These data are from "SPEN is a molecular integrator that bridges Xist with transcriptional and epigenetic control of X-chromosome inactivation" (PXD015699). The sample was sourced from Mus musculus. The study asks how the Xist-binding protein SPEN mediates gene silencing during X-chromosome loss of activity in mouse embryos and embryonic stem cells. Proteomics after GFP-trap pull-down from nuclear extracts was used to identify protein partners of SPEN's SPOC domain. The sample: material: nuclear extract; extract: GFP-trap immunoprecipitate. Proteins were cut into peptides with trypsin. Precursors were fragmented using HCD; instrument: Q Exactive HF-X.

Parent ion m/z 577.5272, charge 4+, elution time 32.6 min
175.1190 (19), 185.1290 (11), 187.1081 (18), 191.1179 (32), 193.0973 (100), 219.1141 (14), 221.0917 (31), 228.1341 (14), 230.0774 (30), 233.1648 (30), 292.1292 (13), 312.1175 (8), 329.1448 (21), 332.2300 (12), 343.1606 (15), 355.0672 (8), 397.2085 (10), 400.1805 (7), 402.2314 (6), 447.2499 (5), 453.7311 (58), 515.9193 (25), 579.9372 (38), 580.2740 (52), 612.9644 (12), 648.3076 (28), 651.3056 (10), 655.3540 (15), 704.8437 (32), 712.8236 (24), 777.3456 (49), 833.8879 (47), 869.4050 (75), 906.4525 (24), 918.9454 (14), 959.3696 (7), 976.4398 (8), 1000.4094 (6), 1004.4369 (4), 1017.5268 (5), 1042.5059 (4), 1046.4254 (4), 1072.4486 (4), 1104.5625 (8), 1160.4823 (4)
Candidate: GALNDVALEEHHDYPNRSNR
P(correct): 90%
Precursor mass error: +0.4 ppm; Protein: Methylcytosine dioxygenase TET2 (Tet2, Q4JK59); Position in protein: 402-421; Protein's organism: Mus musculus; Precursor neutral mass: 2306.080 Da; Residues the ladder does not order: G1-N4, H11-D13, Y14-N19
Matched peaks: y1 at 175.1190; internal-AL at 185.1290; internal-LN at 228.1341; internal-ND at 230.0774; internal-NDV at 329.1448; internal-LND at 343.1606; internal-NDVA at 400.1805; y7(2+) at 453.7311; y14(3+) at 579.9372; y14(3+) M+1 at 580.2740; y15(3+) at 612.9644; y10(2+) at 648.3076; y16(3+) at 651.3056; y11(2+) at 712.8236; y12(2+) at 777.3456; y13(2+) at 833.8879; y14(2+) at 869.4050; y7 at 906.4525; y15(2+) at 918.9454